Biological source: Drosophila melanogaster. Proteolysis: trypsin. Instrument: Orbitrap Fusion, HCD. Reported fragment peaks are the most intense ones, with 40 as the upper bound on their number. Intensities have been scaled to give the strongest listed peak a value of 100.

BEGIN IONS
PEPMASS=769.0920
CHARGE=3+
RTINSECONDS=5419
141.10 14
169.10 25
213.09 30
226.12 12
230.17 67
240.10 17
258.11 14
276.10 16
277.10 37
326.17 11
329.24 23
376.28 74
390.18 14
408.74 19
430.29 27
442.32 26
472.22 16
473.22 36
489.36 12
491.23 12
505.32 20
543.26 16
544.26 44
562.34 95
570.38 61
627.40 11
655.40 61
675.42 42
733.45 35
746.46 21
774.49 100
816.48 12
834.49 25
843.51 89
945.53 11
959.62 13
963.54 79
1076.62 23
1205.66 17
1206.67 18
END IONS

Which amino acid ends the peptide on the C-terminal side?
Residue: lysine (K).

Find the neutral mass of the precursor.
The neutral mass is 2304.254 Da, from (m/z − 1.00728) × 3.

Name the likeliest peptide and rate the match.
1. (+229.16)-VLQYTELEQEPALGEK(+229.16) 0.99

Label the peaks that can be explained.
mz,ion
141.10,PA-CO internal
169.10,PA internal
230.17,whole tag
240.10,EQ-H2O internal
258.11,EQ internal
329.24,b1
376.28,y1
442.32,b2
505.32,y2
562.34,y3
570.38,b3
675.42,y4
733.45,b4
746.46,y5
816.48,b5-H2O
834.49,b5
843.51,y6
945.53,b6-H2O
963.54,b6
1076.62,b7
1205.66,b8
1206.67,b8 iso1

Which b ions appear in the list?
b1, b2, b3, b4, b5, b6, b7 and b8.

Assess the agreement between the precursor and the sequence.
Calculation gives m/z 769.0946, hence an error of -3.3 ppm.